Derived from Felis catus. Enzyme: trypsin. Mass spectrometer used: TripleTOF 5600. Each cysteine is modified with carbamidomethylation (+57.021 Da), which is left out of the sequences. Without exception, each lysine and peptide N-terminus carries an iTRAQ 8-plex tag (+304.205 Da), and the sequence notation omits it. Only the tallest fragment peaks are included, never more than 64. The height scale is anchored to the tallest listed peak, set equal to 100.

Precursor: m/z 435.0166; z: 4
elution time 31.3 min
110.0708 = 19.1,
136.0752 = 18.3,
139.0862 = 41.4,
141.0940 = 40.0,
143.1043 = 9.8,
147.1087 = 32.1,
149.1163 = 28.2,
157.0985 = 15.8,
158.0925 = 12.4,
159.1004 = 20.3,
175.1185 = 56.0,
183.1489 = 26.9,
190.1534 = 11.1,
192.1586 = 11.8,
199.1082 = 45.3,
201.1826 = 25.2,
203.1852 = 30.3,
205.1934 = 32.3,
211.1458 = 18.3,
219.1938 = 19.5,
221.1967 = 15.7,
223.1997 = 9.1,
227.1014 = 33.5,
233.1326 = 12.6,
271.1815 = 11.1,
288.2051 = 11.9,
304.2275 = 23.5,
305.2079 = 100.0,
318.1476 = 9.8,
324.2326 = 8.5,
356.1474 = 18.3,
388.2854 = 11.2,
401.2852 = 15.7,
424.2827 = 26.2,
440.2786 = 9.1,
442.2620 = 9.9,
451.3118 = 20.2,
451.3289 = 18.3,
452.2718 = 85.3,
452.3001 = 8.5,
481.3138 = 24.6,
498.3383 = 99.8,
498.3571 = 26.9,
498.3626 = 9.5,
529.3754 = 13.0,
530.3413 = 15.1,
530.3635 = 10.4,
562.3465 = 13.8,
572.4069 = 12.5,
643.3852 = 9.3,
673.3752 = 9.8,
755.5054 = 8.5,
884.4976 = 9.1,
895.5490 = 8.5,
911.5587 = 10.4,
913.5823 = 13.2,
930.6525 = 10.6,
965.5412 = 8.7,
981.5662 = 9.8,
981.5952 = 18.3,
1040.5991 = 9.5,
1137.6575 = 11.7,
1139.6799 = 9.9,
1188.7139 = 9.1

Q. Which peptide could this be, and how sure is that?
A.
1. FPEEKPLLR: very high

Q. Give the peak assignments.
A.
158.0925  y1-NH3
175.1185  y1
271.1815  y2-NH3
288.2051  y2
401.2852  y3
424.2827  a1
481.3138  y4-NH3
498.3383  y4
530.3413  y6^2
643.3852  y8^2
930.6525  y5
1188.7139  y7

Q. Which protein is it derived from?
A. NDRG family member 4 (NDRG4, A0ABI7VYF9), residues 71 to 79.

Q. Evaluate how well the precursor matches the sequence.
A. A theoretical m/z of 435.0184 puts the error at -4.2 ppm.

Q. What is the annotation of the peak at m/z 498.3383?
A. The signal at m/z 498.3383 is annotated y4: the last 4 residues (PLLR), charge 1+.